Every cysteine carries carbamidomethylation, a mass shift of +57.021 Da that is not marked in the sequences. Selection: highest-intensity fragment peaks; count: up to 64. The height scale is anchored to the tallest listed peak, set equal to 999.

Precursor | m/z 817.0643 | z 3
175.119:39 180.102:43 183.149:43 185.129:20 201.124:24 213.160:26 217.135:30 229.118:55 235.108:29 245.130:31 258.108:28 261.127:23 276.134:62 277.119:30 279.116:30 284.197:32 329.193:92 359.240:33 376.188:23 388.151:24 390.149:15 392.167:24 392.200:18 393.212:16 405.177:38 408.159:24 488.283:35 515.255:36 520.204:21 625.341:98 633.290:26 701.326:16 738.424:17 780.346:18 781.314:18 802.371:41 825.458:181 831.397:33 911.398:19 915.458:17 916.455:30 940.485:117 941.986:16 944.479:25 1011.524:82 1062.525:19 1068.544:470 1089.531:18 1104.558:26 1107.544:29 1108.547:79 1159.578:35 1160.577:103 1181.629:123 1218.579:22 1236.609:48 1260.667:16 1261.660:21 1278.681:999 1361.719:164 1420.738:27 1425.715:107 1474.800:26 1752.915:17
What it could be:
1. IDFQEFMIM[+15.9949]PLGADSIHEAIR (90%)
Elemental formula: C109H169N27O33S2; Theoretical neutral mass: 2448.1818 Da; Cleavages seen: 16 of 20; Neutral mass: 2448.171 Da
Assigned peaks: 175.119 (y1) | 185.129 (int AI) | 201.124 (a2) | 217.135 (int MI-28) | 229.118 (b2) | 245.130 (int MI) | 258.108 (int QE) | 261.127 (int IM[+15.9949]) | 276.134 (int FQ) | 277.119 (int EF) | 279.116 (int FM) | 359.240 (y3) | 376.188 (b3) | 390.149 (int EFM-18) | 392.167 (int MIM[+15.9949]) | 392.200 (int FMI) | 405.177 (int FQE) | 408.159 (int EFM) | 488.283 (y4) | 520.204 (int DFQE) | 625.341 (y5) | 633.290 (b5) | 738.424 (y6) | 825.458 (y7) | 911.398 (b7) | 940.485 (y8) | 1011.524 (y9) | 1068.544 (y10) | 1181.629 (y11) | 1260.667 (y12-18) | 1261.660 (y12-17) | 1278.681 (y12) | 1361.719 (y13-64) | 1425.715 (y13) | 1474.800 (y14-64) | 1752.915 (y16-64)

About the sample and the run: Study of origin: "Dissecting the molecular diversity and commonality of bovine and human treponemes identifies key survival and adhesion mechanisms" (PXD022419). Conditions of this sample: organism: Treponema phagedenis; material: cell pellet. Digest: trypsin. Instrument: Q Exactive.